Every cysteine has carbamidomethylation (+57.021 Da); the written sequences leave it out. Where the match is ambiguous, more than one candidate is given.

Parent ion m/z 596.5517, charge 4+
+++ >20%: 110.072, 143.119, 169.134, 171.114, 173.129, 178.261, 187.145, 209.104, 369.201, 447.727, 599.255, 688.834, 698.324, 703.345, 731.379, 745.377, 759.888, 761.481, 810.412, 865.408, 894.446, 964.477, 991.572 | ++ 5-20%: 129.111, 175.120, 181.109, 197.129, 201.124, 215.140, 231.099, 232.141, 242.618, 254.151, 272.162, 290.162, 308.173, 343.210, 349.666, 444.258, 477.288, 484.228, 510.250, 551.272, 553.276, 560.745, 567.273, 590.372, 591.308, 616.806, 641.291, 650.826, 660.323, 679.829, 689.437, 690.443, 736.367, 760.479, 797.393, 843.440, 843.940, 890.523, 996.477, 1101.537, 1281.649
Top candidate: HAVAMMLQNHVSGLPVVDDHGR
Probability: 0.99
Mods: none
Molecular formula: C101H163N33O30S2
Calculated mass: 2382.1685 Da
Precursor error: +3.9 ppm
Bonds covered: 17 of 21
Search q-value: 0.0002
Taxon: Rhizobium etli
Measured neutral mass: 2382.178 Da
Fragment annotation: immonium H 110.072, int(AV-CO) 143.119, int(PV-CO) 169.134, int(AV) 171.114, y1 175.120, a2 181.109, int(PV) 197.129, b2 209.104, y2 232.141, y4^2 242.618, b3-H2O 290.162, b3 308.173, y6^2 349.666, y3 369.201, y8^2 447.727, y4 484.228, b5 510.250, b10^2 567.273, y5 599.255, b11^2 616.806, b6 641.291, b12^2 660.323, b13-H2O^2 679.829, b13^2 688.834, y6 698.324, b7-H2O 736.367, b14^2 745.377, y7 797.393, b16^2 843.440, b16^2 iso1 843.940, b8-NH3 865.408, y8 894.446, b9 996.477

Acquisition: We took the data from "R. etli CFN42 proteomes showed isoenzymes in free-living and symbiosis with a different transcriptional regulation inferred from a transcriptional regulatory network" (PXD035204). Species: Rhizobium etli CFN 42. Experimental condition: strain: CFN42; material: bacteroids from root nodules; setting: symbiosis with Phaseolus vulgaris; time: 18 days post-inoculation. The digestion used trypsin. The spectra come from LTQ, and fragmentation was by HCD.